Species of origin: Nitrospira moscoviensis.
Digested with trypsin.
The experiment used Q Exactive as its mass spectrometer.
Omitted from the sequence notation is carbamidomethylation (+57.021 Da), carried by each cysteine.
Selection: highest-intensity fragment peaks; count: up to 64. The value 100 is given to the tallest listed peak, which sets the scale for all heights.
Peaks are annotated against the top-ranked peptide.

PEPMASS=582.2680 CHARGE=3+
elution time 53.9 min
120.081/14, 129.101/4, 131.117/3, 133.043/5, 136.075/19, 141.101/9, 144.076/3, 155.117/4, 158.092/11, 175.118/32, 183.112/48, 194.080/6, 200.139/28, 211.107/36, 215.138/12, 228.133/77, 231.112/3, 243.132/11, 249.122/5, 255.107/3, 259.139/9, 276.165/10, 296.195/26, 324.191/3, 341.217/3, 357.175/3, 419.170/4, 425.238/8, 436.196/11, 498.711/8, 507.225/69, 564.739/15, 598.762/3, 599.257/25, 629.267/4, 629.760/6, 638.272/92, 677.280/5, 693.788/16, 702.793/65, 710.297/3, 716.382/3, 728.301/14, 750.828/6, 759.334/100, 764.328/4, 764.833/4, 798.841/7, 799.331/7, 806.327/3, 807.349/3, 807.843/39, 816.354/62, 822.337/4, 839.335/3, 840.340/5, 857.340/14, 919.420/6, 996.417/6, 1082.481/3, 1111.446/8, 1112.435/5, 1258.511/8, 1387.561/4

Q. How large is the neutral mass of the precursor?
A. With 1.00728 as the proton mass, (m/z − 1.00728) × 3 = 1743.782 Da.

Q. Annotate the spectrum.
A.
120.081 → immonium F
133.043 → immonium C(cam)
136.075 → immonium Y
158.092 → y(1)-NH3
175.118 → y(1)
200.139 → a(2)
211.107 → b(2)-NH3
215.138 → LE-CO internal
228.133 → b(2)
243.132 → LE internal
259.139 → y(2)-NH3
276.165 → y(2)
324.191 → b(3)-NH3
341.217 → b(3)
357.175 → NLE internal
419.170 → y(3)-NH3
436.196 → y(3)
498.711 → y(7)-NH3++
507.225 → y(7)++
564.739 → y(8)++
599.257 → y(4)
629.267 → y(9)-H2O++
629.760 → y(9)-NH3++
638.272 → y(9)++
693.788 → y(10)-H2O++
702.793 → y(10)++
728.301 → y(5)
750.828 → y(11)-NH3++
759.334 → y(11)++
807.349 → y(12)-H2O++
807.843 → y(12)-NH3++
816.354 → y(12)++
839.335 → y(6)-H2O
857.340 → y(6)
996.417 → y(7)-NH3
1111.446 → y(8)-NH3
1258.511 → y(9)-NH3
1387.561 → y(10)-NH3

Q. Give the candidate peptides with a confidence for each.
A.
* LNLEFDREEYCTR (99%)